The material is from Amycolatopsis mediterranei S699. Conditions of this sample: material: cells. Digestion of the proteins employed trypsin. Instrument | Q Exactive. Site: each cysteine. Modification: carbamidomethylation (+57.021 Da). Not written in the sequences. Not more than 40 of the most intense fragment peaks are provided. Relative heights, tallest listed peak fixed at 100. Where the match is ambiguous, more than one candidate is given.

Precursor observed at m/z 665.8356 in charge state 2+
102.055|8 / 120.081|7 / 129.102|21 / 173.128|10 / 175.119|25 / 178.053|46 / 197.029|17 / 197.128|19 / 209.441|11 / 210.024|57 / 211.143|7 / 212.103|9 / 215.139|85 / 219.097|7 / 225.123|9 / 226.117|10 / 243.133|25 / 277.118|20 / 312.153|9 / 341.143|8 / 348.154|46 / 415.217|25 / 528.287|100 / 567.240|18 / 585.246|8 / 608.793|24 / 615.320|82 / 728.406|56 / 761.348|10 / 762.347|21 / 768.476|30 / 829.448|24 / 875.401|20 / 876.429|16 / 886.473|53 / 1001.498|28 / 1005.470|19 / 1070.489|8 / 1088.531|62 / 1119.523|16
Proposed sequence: ELSDGTLSPQQR (near certain)
Modifications: none; Elemental formula: C54H91N17O22; Monoisotopic mass: 1329.6525 Da; Mass error: +3.1 ppm; Matched intensity: 54%; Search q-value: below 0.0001; Protein match: Chromosomal replication initiator protein DnaA (dnaA, A0A9R0NQ11); Organism: Amycolatopsis mediterranei; Stretches of unproven order: E1-L2, P9-Q11
Interpreted peaks: {"102.055": "a1+", "175.119": "y1+", "215.139": "a2+", "225.123": "b2-H2O+", "226.117": "int(PQ)", "243.133": "b2+", "312.153": "b3-H2O+", "528.287": "y4+", "585.246": "b6-H2O+", "615.320": "y5+", "728.406": "y6+", "829.448": "y7+", "886.473": "y8+", "1001.498": "y9+", "1088.531": "y10+"}